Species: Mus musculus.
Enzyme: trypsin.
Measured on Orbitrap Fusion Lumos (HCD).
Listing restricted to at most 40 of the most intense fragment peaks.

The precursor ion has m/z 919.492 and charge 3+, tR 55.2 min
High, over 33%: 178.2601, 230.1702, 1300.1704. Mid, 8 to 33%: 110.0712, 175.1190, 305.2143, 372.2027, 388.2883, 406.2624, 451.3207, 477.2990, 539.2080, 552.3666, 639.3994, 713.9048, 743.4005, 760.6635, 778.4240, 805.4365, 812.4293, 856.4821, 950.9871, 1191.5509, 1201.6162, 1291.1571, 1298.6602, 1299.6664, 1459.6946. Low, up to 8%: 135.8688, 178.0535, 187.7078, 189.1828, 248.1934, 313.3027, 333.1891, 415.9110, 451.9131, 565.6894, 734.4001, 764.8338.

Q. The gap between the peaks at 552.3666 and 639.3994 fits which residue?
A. The gap comes to 87.0328. The residue that fits is serine (S), residue mass 87.0320.

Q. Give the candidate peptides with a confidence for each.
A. [+304.2071]-TAHEIMVDEERQNFLSTK[+304.2071] (0.99)

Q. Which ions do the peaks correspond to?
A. 451.3207 y1, 552.3666 y2, 639.3994 y3, 713.9048 y9^2, 778.4240 y10^2, 950.9871 y13^2, 406.2624 b1, 477.2990 b2, 743.4005 b4, 372.2027 b4^2, 856.4821 b5, 1201.6162 b8, 1459.6946 b10, 110.0712 immonium H, 305.2143 tag ion